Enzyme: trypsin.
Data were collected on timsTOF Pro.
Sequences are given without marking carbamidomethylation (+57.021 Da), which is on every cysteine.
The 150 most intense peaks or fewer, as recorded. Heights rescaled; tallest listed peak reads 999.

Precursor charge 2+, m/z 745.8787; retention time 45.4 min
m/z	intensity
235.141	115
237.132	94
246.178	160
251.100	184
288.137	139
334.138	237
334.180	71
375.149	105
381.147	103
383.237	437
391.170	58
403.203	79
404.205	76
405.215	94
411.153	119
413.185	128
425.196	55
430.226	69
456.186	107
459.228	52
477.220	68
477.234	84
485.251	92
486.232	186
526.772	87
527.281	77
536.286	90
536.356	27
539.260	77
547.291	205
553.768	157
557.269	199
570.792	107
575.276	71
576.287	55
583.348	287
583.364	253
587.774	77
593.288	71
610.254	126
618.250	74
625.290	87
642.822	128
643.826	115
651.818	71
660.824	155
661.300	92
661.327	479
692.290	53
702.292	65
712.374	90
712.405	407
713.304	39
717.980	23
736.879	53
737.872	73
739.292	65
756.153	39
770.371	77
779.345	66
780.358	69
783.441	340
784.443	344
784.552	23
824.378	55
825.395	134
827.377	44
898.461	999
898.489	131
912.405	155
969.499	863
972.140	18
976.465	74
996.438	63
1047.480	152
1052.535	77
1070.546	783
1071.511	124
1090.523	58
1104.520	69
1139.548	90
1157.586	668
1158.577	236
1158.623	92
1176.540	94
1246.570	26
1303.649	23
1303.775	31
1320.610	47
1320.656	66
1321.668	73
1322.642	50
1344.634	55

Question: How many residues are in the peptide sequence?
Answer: A total of 14 residues.

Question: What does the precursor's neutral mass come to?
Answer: Using (m/z − 1.00728) × 2, the mass is 1489.743 Da.

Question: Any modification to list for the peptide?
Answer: Modifications to report: none.

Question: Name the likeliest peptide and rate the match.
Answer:
#1 AVYSTADAESLHVK (99%)

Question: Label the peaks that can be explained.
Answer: y2 (246.178); b3 (334.180); int. STAD (375.149); y3 (383.237); b4-18 (403.203); y9^2 (485.251); y10-18^2 (526.772); b6-18 (575.276); y5 (583.364); b6 (593.288); y12-18^2 (651.818); y12^2 (660.824); y6 (712.405); precursor-18^2 (736.879); b8 (779.345); y7 (783.441); y7+i (784.443); y8 (898.461); y9 (969.499); y10-18 (1052.535); y10 (1070.546); b11-18 (1090.523); y11-18 (1139.548); y11 (1157.586); y12 (1320.656); y12+i (1321.668); b13 (1344.634)

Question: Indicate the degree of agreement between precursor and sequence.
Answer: The error is +1.1 ppm, given a calculated m/z of 745.8779.

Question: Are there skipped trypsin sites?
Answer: Missed sites: 0.

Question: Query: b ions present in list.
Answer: b3, b6, b8 and b13.

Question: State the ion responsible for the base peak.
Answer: m/z 898.461: y8, the last 8 residues (DAESLHVK), charge 1+.